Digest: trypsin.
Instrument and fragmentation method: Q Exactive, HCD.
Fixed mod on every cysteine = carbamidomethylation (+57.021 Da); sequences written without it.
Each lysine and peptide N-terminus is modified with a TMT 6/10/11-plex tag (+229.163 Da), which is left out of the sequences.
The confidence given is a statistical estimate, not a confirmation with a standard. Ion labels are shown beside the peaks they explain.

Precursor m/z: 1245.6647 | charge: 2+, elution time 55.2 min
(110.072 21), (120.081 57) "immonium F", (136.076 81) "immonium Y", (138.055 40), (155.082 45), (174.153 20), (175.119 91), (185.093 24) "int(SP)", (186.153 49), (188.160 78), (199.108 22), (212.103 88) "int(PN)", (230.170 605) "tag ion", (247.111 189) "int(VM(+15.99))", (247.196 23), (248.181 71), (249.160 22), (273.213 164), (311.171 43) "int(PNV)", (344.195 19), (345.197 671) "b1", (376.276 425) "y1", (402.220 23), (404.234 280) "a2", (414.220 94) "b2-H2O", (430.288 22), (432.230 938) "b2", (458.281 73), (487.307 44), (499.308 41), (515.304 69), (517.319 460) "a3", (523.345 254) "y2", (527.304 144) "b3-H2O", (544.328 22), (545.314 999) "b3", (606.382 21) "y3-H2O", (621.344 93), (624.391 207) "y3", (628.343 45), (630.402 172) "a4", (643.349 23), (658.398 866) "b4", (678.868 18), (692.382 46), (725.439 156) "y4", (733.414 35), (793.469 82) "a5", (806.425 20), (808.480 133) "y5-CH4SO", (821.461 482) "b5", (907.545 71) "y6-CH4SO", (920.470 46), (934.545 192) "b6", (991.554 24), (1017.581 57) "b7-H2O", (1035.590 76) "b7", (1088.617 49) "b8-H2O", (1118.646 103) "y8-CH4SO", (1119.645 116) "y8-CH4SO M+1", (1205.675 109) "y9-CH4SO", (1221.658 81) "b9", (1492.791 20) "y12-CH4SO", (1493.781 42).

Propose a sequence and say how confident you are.
DSIIYLTADSPNVM(+15.99)TTFK
Reliability: 0.99
Not ruled out: none found

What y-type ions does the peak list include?
y1, y2, y3 and y4.